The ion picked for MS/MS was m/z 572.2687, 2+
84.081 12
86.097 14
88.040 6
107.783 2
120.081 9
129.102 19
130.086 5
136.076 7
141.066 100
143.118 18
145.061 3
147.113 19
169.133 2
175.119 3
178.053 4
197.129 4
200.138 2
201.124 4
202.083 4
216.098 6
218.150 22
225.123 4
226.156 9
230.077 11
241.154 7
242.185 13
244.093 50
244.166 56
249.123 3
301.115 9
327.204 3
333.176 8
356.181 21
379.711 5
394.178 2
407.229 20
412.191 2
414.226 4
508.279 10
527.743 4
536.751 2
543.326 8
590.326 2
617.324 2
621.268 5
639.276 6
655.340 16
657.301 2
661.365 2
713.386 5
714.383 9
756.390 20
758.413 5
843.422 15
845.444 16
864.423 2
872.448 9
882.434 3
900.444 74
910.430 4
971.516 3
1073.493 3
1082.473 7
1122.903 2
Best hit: AD(cam)GSTFTYPK [0.85]
PTMs: carbamidomethylation on D2 | Chemical formula: C51H74N12O18 | Theoretical neutral mass: 1142.5244 Da | Precursor mass error: -1.4 ppm | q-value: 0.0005 | From protein: Copper-binding protein MbnP-like domain-containing protein (SAMN05444388_102587, A0A1M5JL08) | Position in protein: 80-89 | Taxon: Flavobacterium johnsoniae | Precursor neutral mass: 1142.523 Da
What each peak is: 147.11 (y(1)+); 244.17 (y(2)+); 407.23 (y(3)+); 508.28 (y(4)+); 655.34 (y(5)+); 756.39 (y(6)+); 843.42 (y(7)+); 900.44 (y(8)+); 536.75 (y(9)++); 244.09 (b(2)+); 301.12 (b(3)+); 129.10 (y(1)-H2O+); 130.09 (y(1)-NH3+); 226.16 (y(2)-H2O+); 882.43 (y(8)-H2O+); 527.74 (y(9)-H2O++); 216.10 (a(2)+); 145.06 (internal GS); 202.08 (internal D(cam)G-CO); 230.08 (internal D(cam)G); 249.12 (internal TF); 84.08 (imm(K-NH3)); 120.08 (imm(F)); 136.08 (imm(Y))

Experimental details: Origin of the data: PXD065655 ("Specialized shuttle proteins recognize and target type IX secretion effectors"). The sample is from Flavobacterium johnsoniae. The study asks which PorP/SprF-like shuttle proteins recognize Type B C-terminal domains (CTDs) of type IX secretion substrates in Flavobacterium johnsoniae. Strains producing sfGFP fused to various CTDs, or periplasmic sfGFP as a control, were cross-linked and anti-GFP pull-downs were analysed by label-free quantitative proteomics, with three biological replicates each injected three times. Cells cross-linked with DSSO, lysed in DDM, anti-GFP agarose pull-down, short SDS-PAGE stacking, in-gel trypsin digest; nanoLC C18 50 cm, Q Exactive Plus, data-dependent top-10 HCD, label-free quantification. Experimental condition: strain: CJ1827 (streptomycin-resistant derivative of ATCC 17061); material: cell lysate; medium: Casitone Yeast Extract (CYE); extract: anti-GFP co-immunoprecipitation after DSSO cross-linking. The digesting enzyme was trypsin. Which instrument? Q Exactive Plus. Fragments with a clear isotope pattern were recalculated as singly charged ions.